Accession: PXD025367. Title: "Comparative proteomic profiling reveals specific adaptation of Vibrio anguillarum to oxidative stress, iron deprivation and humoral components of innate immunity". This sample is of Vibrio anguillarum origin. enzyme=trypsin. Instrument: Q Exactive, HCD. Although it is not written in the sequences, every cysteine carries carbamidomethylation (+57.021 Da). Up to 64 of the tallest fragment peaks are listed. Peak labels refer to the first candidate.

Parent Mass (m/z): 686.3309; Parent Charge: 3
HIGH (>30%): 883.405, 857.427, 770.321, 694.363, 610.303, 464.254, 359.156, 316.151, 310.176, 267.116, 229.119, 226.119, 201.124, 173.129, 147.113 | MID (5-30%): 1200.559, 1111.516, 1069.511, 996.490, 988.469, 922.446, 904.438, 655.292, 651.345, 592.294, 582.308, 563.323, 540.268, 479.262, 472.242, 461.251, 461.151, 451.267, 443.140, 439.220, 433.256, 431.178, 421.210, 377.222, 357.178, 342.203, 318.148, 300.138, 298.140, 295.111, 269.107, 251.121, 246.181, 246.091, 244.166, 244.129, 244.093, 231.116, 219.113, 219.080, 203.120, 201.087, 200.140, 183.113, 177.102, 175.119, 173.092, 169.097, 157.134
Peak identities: 147.113 y(1) +K | 246.181 y(2) +V | 377.222 y(3) +M | 464.254 y(4) +S | 563.323 y(5) +V | 694.363 y(6) +M | 857.427 y(7) +Y | 988.469 y(8) +M | 229.119 b(2) +EV | 342.203 b(3) +I | 479.262 b(4) +H | 610.303 b(5) +M | 922.446 b(9) | 1069.511 b(10) +F | 1200.559 b(11) +M | 461.251 b(4)-H2O | 592.294 b(5)-H2O | 904.438 b(9)-H2O | 201.124 a(2) | 451.267 a(4) | 582.308 a(5) | 300.138 internal MPA | 318.148 internal MVS
Top hit: EVIHMPASGFMYMVSMVK [high, 99%]
PTMs: none | Elemental formula: C92H145N21O24S4 | Error: +2.6 ppm | Bonds covered: 13 of 17 | Neutral mass: 2055.971 Da | Stretches of unproven order: E1-V2, P6-G9